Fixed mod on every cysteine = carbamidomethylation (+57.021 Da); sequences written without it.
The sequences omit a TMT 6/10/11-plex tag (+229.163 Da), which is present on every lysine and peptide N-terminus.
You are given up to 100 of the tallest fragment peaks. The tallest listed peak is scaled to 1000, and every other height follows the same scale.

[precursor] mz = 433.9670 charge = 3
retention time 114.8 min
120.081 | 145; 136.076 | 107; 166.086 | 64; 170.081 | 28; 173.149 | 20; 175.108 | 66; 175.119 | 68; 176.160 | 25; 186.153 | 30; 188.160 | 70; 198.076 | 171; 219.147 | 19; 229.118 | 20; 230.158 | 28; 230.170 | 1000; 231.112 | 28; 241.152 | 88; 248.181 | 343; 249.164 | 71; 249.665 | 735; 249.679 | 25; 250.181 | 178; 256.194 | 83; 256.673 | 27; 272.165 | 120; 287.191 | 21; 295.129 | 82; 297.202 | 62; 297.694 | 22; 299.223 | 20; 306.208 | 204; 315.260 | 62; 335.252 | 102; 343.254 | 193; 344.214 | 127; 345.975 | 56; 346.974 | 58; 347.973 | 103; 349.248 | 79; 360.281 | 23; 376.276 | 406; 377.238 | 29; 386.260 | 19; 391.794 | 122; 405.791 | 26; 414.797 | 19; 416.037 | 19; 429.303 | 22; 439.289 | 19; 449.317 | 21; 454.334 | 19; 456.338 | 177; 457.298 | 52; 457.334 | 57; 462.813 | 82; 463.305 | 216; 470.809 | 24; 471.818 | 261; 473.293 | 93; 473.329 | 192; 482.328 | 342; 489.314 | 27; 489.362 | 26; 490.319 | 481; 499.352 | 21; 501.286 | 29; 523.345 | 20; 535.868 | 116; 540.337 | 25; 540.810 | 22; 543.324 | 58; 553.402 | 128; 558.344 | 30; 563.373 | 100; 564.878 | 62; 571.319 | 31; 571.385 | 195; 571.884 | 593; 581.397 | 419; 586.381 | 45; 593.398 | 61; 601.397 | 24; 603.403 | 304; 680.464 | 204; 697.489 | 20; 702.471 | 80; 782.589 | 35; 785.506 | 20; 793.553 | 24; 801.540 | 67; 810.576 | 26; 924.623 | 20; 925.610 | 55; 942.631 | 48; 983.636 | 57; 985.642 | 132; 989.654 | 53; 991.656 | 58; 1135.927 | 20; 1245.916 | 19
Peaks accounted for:
* 376.276 = y1 +K
* 490.319 = y2 +N
* 603.403 = y3 +L
* 702.471 = y4 +V
* 801.540 = y5 +V
* 343.254 = b1 +I
* 499.352 = b2 +R
* 250.181 = b2++
* 697.489 = b4 +VV
* 349.248 = b4++
* 810.576 = b5 +L
* 405.791 = b5++
* 924.623 = b6 +N
* 462.813 = b6++
* 473.293 = y2-NH3
* 586.381 = y3-NH3
* 470.809 = y6-NH3++
* 482.328 = b2-NH3
* 581.397 = b3-NH3
* 680.464 = b4-NH3
* 793.553 = b5-NH3
* 315.260 = a1
* 230.170 = tag ion
Match: IRVVLNK
Est. probability: 99%
Chemical formula: C54[13C]8H112N14[15N]2O13 | Precursor error: -0.9 ppm | Intensity explained: 39% | Bond coverage: 6 of 6 | Precursor neutral mass: 1298.879 Da | Order taken from the database: none

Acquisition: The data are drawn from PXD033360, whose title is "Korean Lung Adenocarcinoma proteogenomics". Sample organism: Homo sapiens. The proteins were cleaved with trypsin. The instrument was Q Exactive, and the fragmentation method was HCD.